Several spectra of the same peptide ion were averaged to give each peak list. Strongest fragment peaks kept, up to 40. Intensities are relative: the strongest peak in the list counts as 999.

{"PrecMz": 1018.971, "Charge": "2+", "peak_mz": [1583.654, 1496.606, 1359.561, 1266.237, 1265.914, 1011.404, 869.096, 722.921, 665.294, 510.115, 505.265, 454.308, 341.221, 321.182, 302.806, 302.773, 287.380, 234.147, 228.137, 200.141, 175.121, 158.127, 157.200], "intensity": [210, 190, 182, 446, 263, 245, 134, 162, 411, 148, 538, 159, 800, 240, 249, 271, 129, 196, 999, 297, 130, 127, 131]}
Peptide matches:
1. [+57.0215]-VALLSHSNFGSSDC[+57.0215]PSSSK [secure, 99%]
Mods: carbamidomethylation on the N-terminus and carbamidomethylation on C14
Theoretical neutral mass: 2035.9269 Da
Fragment matches: 200.141 [a2]; 228.137 [b2]; 234.147 [y2]; 321.182 [y3]; 341.221 [b3]; 454.308 [b4]; 505.265 [y5]; 665.294 [y6]; 1011.404 [y10]; 1359.561 [y13]; 1496.606 [y14]; 1583.654 [y15]

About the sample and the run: This one is from Escherichia coli. Fragmentation method: HCD.